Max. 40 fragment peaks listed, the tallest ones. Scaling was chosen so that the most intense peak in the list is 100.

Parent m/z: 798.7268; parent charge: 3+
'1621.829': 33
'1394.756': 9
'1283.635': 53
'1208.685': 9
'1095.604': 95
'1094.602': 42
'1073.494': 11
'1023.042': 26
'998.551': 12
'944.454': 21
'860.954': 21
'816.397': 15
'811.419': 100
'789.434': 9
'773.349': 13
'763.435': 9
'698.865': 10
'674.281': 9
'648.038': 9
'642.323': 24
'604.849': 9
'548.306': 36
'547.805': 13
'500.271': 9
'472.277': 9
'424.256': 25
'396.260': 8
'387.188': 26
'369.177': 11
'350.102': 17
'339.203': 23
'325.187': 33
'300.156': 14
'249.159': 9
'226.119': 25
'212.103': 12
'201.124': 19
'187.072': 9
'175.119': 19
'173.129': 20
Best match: DSM[+15.9949]PNLVPQLPIEGASSASATHR
Confidence: 90%
Competing matches: none in contention
Modifications: oxidation on M3; Mass error: -2.5 ppm; Bond coverage: 9 of 22; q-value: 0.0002; Taxon: Drosophila melanogaster; Order taken from the database: D1-M3, P4-L6, P8-Q9, P11-I12, G14-A15, S16-H22
Assignments: 175.12 y1; 187.07 EG internal; 212.10 PN internal; 226.12 PQ internal; 300.16 IEG internal; 325.19 PNL internal; 339.20 PQL internal; 350.10 b3; 424.26 PNLV internal; 674.28 b6; 698.87 y14++; 773.35 b7; 811.42 y16++; 816.40 y8; 860.95 y17++; 944.45 y10; 1023.04 y20++; 1073.49 y11; 1283.64 y13; 1621.83 y16
Looks chimeric with: SLGELPPHVFAIADK, charge 2, m/z 797.44; its peaks: 201.12 b2; 387.19 b4; 500.27 b5; 763.44 y7; 1094.60 y10

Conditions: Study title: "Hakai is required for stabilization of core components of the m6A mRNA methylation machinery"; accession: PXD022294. Origin (species): Drosophila melanogaster. Experimental condition: strain: S2R+; material: cells; genotype: control knockdown (lacZ dsRNA). Digestion protease: trypsin. Data were collected with HCD fragmentation on Q Exactive Plus.